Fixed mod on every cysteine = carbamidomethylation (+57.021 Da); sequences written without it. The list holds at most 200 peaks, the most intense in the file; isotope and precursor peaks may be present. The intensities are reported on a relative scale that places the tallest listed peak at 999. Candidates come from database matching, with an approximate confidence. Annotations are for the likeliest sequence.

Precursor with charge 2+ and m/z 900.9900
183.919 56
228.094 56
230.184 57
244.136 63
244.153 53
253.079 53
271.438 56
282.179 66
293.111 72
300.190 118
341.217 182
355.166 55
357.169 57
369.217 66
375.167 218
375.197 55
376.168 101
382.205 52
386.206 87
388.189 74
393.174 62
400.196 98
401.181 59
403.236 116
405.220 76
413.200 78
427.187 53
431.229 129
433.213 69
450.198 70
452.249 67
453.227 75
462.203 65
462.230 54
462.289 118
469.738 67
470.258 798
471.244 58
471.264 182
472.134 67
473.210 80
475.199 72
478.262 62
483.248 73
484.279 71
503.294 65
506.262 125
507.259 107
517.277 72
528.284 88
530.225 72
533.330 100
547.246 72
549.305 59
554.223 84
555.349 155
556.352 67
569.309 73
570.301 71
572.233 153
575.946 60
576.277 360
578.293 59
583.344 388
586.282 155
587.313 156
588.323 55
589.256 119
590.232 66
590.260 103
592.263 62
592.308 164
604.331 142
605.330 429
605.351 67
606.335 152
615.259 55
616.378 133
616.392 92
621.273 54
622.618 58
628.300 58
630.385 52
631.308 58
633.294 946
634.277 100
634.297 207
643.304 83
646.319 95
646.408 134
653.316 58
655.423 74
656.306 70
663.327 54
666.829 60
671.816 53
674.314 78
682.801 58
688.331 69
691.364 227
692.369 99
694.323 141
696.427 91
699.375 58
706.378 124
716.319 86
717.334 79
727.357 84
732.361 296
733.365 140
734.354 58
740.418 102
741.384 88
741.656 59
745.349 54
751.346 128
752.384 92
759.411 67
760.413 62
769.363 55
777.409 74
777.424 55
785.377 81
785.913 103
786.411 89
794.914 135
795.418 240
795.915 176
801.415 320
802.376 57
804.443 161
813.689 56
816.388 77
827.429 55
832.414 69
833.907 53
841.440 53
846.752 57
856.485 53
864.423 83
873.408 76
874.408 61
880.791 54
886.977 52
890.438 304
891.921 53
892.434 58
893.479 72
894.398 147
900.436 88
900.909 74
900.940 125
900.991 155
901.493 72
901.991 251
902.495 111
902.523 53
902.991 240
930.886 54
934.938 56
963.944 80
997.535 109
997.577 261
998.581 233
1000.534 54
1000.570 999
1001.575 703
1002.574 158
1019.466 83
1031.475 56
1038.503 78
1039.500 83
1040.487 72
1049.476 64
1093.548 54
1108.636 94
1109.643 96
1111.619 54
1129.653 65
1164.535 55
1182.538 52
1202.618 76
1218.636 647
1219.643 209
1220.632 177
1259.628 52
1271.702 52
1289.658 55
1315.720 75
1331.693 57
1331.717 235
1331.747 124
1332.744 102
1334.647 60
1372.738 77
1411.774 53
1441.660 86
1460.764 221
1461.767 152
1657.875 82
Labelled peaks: 604.331 (y5), 691.364 (y6), 804.443 (y7), 1000.570 (y9), 1218.636 (y10), 1331.717 (y11), 1460.764 (y12), 794.914 (y13^2), 341.217 (b3), 470.258 (b4), 583.344 (b5), 801.415 (b6), 997.535 (b8), 785.913 (y13-H2O^2), 452.249 (b4-H2O), 555.349 (a5), 900.991 (parent^2), 282.179 (internal VLS-H2O), 300.190 (internal VLS), 484.279 (internal IQEI), 528.284 (internal IW[Dioxidation]PV), 471.264 (b4 isotope), 556.352 (a5 isotope), 692.369 (y6 isotope), 786.411 (y13-H2O^2 isotope), 795.418 (y13^2 isotope), 795.915 (y13^2 2nd isotope), 901.493 (parent^2 isotope), 1001.575 (y9 isotope), 1002.574 (y9 2nd isotope), 1219.643 (y10 isotope), 1461.767 (y12 isotope)
Top candidate: VIQEIW[Dioxidation]PVLSETLNK (confidence 90%)
Mods: dioxidation on W6
Elemental formula: C82H133N19O26
Mass error: -0.8 ppm
Intensity explained: 32%
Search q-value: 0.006
Protein match: Transportin-3 (TNPO3, Q9Y5L0)
Organism: Homo sapiens
Observed mass: 1799.965 Da

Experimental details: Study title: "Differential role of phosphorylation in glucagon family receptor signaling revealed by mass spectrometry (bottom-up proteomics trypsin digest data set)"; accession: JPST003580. The sample under study is from Homo sapiens. Sample conditions: strain: FreeStyle 293-F; material: cells; treatment: vehicle (DMSO); time: 10 min. Protease for the digest: trypsin.